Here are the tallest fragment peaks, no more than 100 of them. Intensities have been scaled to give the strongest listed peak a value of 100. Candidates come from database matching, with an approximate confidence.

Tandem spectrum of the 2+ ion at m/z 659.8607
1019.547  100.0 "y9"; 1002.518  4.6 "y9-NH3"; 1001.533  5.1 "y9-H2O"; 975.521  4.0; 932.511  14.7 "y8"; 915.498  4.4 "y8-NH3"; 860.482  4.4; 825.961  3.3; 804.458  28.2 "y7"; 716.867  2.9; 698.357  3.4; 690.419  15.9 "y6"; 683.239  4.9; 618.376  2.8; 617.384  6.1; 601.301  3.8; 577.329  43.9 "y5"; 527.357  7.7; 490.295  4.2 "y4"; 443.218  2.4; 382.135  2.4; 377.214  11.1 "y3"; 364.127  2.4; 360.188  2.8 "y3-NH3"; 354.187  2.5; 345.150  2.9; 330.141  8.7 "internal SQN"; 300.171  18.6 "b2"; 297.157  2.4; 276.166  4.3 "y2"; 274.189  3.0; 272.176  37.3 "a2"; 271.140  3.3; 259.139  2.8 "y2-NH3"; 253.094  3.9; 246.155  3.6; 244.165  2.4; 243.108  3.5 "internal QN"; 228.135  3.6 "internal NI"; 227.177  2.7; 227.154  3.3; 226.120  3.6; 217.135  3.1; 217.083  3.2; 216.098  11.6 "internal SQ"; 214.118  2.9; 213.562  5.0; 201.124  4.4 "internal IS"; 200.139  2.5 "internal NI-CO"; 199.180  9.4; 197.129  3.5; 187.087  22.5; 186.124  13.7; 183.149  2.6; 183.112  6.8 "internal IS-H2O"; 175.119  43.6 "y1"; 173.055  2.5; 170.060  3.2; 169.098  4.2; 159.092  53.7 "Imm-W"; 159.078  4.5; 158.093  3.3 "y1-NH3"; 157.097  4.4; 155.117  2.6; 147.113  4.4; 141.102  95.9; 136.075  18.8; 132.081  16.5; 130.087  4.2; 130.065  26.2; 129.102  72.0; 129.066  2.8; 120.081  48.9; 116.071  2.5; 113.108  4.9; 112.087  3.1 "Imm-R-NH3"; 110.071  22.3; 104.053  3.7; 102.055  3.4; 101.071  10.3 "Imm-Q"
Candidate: LWSQNISITTR
Conf.: 0.99
PTMs: none
Formula: C58H95N17O18
Monoisotopic mass: 1317.7041 Da
Precursor mass error: +2.1 ppm
Explained intensity: 48%
Backbone bonds with an ion: 9 of 10
From protein: Alcohol dehydrogenase (SAMN04488557_2242, A0A1I7NHR0)
Location: 279-289
Precursor neutral mass: 1317.707 Da
Order not shown by the fragments: L1-W2

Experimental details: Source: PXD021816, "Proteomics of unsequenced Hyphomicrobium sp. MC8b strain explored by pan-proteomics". Species sampled: Hyphomicrobium sp. MC8b. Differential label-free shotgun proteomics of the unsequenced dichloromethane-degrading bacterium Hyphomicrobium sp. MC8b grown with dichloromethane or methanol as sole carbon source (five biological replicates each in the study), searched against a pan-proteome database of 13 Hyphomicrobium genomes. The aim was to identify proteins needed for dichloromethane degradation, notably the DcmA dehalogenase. Sample conditions: strain: MC8b; material: cells; medium: mineral minimal medium; time: exponential phase; genome: PRJEB40967. Cleaved with trypsin. The mass spectrometer was Q Exactive HF.